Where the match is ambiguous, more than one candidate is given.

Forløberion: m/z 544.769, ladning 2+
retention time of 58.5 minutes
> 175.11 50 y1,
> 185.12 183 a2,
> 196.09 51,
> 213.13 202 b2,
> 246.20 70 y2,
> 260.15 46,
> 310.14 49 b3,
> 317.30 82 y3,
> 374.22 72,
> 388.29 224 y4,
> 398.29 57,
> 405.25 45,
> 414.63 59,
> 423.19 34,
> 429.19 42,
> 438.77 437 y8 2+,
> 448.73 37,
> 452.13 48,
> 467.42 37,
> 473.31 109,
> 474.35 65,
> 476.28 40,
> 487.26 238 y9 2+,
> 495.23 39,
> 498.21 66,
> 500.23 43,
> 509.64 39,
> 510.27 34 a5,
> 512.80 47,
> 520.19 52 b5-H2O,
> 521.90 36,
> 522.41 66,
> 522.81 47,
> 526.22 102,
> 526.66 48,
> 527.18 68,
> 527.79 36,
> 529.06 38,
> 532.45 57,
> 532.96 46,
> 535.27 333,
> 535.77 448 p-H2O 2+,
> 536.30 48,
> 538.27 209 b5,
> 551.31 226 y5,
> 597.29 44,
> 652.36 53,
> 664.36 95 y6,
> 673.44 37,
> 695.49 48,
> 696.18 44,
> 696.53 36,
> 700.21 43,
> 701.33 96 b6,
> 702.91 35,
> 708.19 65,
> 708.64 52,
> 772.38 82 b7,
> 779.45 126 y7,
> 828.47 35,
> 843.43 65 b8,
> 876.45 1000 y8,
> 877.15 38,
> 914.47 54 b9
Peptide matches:
* DPPDLYAAAR	high
PTMs: none
Monoisotopic mass: 1087.5298 Da
Protein's organism: Prymnesium parvum
Observed mass: 1087.523 Da
Residues whose order the peaks leave open: none

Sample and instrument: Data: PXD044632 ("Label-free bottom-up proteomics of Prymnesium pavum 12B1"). The biological source of the sample is Prymnesium parvum. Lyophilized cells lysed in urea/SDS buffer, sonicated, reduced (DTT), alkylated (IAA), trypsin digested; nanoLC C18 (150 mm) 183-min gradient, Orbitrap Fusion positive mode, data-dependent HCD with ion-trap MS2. Recorded for this sample: strain: 12B1; material: lyophilized cell pellet; extract: tryptic peptides (urea/SDS lysate). The peptides result from digestion with trypsin. Spectra from Orbitrap Fusion, fragmentation method CID. Expect fragment mass errors of up to 0.5 m/z.